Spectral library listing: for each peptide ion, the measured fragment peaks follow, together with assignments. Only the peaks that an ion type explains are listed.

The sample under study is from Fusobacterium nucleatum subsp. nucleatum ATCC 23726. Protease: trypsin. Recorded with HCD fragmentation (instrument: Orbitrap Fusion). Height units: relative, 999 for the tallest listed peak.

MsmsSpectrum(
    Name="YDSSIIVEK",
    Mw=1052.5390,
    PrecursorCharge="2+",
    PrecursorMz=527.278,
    peaks=[(136.076, 999, "Imm-Y"), (251.103, 133, "a2"), (375.225, 123, "y3"), (279.098, 103, "b2"), (129.102, 99, "y1-H2O"), (147.113, 97, "y1"), (488.309, 90, "y4"), (775.458, 86, "y7"), (270.145, 82, "internal-SSI-H2O"), (276.156, 75, "y2"), (288.156, 75, "internal-SSI"), (258.145, 72, "y2-H2O"), (401.240, 59, "internal-SSII"), (403.183, 58, "internal-DSSI"), (890.485, 54, "y8"), (201.124, 35, "internal-SI"), (130.086, 34, "y1-NH3"), (272.088, 34, "internal-DSS-H2O"), (185.165, 32, "internal-IV-CO"), (213.160, 29, "internal-IV"), (688.425, 26, "y6"), (229.119, 25, "internal-VE"), (314.208, 25, "internal-SII"), (601.394, 25, "y5"), (290.099, 18, "internal-DSS")]
)
Certainty: secure, 99%

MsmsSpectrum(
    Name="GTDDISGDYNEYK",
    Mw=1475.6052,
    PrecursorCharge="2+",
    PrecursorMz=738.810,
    peaks=[(975.408, 999, "y8"), (389.132, 548, "b4"), (310.177, 394, "y2"), (141.066, 390, "b2-H2O"), (159.077, 372, "b2"), (256.094, 352, "b3-H2O"), (716.328, 340, "y5"), (888.376, 334, "y7"), (371.121, 307, "b4-H2O"), (147.113, 306, "y1"), (131.082, 220, "a2"), (421.210, 213, "y3-H2O"), (136.076, 210, "Imm-Y"), (553.260, 209, "y4"), (129.103, 191, "y1-H2O"), (274.104, 182, "b3"), (332.110, 169, "internal-TDD"), (407.157, 164, "internal-YNE"), (130.087, 158, "y1-NH3"), (439.220, 138, "y3")]
)
Certainty: secure, 99%

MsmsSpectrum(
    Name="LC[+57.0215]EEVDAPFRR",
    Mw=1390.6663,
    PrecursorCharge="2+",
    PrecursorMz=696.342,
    peaks=[(323.694, 999, "y5 2+"), (646.380, 648, "y5"), (175.119, 498, "y1"), (274.123, 351, "b2"), (629.353, 335, "y5-NH3"), (744.380, 247, "y6-NH3"), (639.800, 240, "y10 2+"), (419.124, 220, "internal-C[+57.0215]EE"), (403.165, 182, "b3"), (558.316, 176, "y4-NH3"), (290.081, 167, "internal-C[+57.0215]E"), (472.268, 153, "internal-APFR"), (532.208, 146, "b4"), (1101.534, 144, "y9-NH3"), (495.263, 143, "y8 2+"), (430.742, 139, "y7 2+"), (843.449, 125, "y7-NH3"), (972.492, 113, "y8-NH3"), (575.342, 102, "y4"), (246.128, 101, "a2"), (761.407, 97, "y6"), (746.305, 90, "b6")]
)
Certainty: secure, 99%

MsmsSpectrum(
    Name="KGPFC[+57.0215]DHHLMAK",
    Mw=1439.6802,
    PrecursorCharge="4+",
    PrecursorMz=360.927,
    peaks=[(129.102, 999, "y1-H2O"), (147.113, 514, "y1"), (130.086, 445, "y1-NH3"), (218.150, 300, "y2"), (169.097, 201, "b2-NH3"), (133.043, 177, "Imm-C(cam)"), (349.191, 151, "y3"), (413.125, 133, "internal-C[+57.0215]DH"), (550.185, 128, "internal-C[+57.0215]DHH"), (390.154, 103, "internal-DHH"), (200.140, 85, "y2-H2O"), (168.113, 77, "b2-H2O"), (462.276, 72, "y4"), (842.364, 69, "b7"), (186.124, 61, "b2"), (201.124, 57, "y2-NH3"), (599.335, 57, "y5"), (388.210, 54, "internal-HHL"), (503.237, 53, "internal-DHHL"), (382.191, 53, "internal-HLM"), (825.339, 49, "b7-NH3")]
)
Certainty: secure, 99%

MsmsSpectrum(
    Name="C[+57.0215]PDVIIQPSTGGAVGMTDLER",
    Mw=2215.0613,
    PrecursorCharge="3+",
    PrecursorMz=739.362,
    peaks=[(821.384, 999, "y7"), (585.271, 535, "b5"), (472.187, 423, "b4"), (920.452, 322, "y8"), (1105.532, 320, "y11"), (826.414, 300, "b7"), (417.246, 299, "y3"), (698.355, 251, "b6"), (373.118, 223, "b3"), (175.119, 213, "y1"), (764.362, 173, "y6"), (312.156, 154, "internal-PDV"), (444.192, 142, "a4"), (633.322, 137, "y5"), (1048.510, 134, "y10"), (1206.579, 132, "y12"), (557.276, 122, "a5"), (1390.664, 95, "y14"), (425.241, 94, "internal-PDVI"), (216.098, 88, "internal-TGG"), (532.273, 78, "y4"), (471.221, 77, "internal-PSTGGA"), (213.087, 75, "internal-PD"), (991.489, 71, "y9"), (185.092, 70, "internal-PS"), (670.359, 68, "a6"), (167.082, 65, "internal-PS-H2O"), (1293.612, 65, "y13"), (287.135, 64, "y2-NH3"), (242.150, 62, "internal-IQ"), (258.091, 55, "b2"), (400.183, 54, "internal-PSTGG"), (157.097, 53, "internal-VG"), (538.325, 49, "internal-PDVII"), (400.220, 48, "y3-NH3"), (228.135, 45, "internal-GAV")]
)
Certainty: secure, 99%